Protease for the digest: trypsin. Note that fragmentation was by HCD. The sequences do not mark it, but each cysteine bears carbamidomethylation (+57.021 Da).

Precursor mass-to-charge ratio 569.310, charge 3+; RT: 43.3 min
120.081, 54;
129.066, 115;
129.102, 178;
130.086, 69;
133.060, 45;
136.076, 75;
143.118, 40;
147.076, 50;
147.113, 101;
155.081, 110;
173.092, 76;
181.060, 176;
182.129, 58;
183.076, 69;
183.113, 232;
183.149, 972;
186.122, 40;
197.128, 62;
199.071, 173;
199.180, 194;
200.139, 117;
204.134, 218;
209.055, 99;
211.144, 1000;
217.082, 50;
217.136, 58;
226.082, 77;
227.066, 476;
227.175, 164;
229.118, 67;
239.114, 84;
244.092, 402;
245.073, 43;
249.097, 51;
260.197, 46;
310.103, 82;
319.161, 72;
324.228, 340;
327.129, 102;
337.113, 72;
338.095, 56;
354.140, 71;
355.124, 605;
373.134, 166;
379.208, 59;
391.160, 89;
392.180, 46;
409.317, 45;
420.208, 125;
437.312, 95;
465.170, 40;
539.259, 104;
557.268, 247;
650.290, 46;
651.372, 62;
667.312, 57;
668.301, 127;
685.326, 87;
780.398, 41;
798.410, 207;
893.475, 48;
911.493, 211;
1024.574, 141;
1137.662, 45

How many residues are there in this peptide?
15 residues.

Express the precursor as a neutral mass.
(m/z − 1.00728) × 3 = 1704.908 Da.

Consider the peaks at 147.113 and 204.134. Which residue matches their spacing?
Gap of 57.021 observed, consistent with residue mass 57.021 for glycine (G).

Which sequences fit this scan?
EDQVPLIIIQHTDGK
P(correct): 99%

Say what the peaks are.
{"y_1-H2O": 129.10, "y_1-NH3": 130.09, "y_1": 147.11, "y_2-H2O": 186.12, "y_2": 204.13, "a_2": 217.08, "b_2-H2O": 227.07, "b_2": 245.07, "y_3": 319.16, "int. PLI": 324.23, "int. HTD": 354.14, "b_3-H2O": 355.12, "b_3": 373.13, "int. IQH": 379.21, "y_4": 420.21, "int. PLII": 437.31, "y_5-H2O": 539.26, "y_5": 557.27, "y_6-H2O": 667.31, "y_6-NH3": 668.30, "y_6": 685.33, "b_14++": 780.40, "y_7": 798.41, "y_8-H2O": 893.48, "y_8": 911.49, "y_9": 1024.57, "y_10": 1137.66}

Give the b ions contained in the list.
b2, b3 and b14.

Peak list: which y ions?
y1, y2, y3, y4, y5, y6, y7, y8, y9 and y10.

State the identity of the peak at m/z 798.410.
The peak at m/z 798.410 is the ion y_7, which here means the last 7 residues (IQHTDGK), charge 1+.

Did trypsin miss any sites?
It has none.